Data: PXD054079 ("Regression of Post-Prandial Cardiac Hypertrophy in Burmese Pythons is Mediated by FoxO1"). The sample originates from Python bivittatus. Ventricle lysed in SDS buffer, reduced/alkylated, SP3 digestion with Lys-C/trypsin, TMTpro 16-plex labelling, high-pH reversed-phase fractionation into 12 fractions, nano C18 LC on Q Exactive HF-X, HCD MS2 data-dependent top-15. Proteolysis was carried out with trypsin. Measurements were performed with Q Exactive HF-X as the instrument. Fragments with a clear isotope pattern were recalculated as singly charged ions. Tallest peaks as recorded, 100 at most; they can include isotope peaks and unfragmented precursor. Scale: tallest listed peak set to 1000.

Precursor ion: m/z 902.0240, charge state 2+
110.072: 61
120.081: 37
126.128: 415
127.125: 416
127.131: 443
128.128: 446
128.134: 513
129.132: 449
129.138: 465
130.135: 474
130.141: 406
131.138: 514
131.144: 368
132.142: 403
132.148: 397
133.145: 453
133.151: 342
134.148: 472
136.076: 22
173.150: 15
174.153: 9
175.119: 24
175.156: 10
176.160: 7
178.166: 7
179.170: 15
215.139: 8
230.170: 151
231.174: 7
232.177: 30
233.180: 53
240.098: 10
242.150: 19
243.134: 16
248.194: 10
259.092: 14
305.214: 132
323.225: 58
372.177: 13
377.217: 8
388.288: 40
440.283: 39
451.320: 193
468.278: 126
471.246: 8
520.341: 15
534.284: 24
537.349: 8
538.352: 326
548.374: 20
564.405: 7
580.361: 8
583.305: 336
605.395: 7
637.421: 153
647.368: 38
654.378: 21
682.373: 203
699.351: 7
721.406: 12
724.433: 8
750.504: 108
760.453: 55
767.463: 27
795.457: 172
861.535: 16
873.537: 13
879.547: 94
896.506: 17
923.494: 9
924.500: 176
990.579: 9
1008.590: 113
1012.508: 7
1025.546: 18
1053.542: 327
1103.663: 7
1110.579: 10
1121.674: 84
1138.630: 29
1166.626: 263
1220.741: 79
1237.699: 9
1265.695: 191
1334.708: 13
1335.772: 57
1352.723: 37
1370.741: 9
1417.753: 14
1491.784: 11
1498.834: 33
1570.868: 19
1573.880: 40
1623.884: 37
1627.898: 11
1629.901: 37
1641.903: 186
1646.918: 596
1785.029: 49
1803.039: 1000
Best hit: [TMTpro]-YDVLEELVSK[TMTpro]
Estimated confidence: 0.99
Close rivals: -
PTMs: a TMTpro tag on the N-terminus and a TMTpro tag on K10 | Molecular formula: C70[13C]14H137N13[15N]4O25 | Precursor mass error: +0.7 ppm | Explained intensity: 86% | Bond coverage: 9 of 9 | Protein match: M-AAA protease-interacting protein 1, mitochondrial (MAIP1, A0A9F2R0G7) | Residues: 87-96 | Taxon: Python bivittatus
Identified fragments: 126.128 reporter; 127.125 reporter; 127.131 reporter; 128.128 reporter; 128.134 reporter; 129.132 reporter; 129.138 reporter; 130.135 reporter; 130.141 reporter; 131.138 reporter; 131.144 reporter; 132.142 reporter; 132.148 reporter; 133.145 reporter; 133.151 reporter; 134.148 reporter; 136.076 immonium Y; 215.139 int LE-CO; 243.134 int LE; 259.092 int EE; 305.214 tag ion; 372.177 int LEE; 451.320 y1; 468.278 b1; 471.246 int VLEE; 520.341 y2-H2O; 538.352 y2; 583.305 b2; 637.421 y3; 654.378 a3; 682.373 b3; 750.504 y4; 767.463 a4; 795.457 b4; 861.535 y5-H2O; 879.547 y5; 896.506 a5; 924.500 b5; 990.579 y6-H2O; 1008.590 y6; 1025.546 a6; 1053.542 b6; 1103.663 y7-H2O; 1121.674 y7; 1138.630 a7; 1166.626 b7; 1220.741 y8; 1237.699 a8; 1265.695 b8; 1334.708 b9-H2O; 1335.772 y9; 1352.723 b9; 1803.039 parent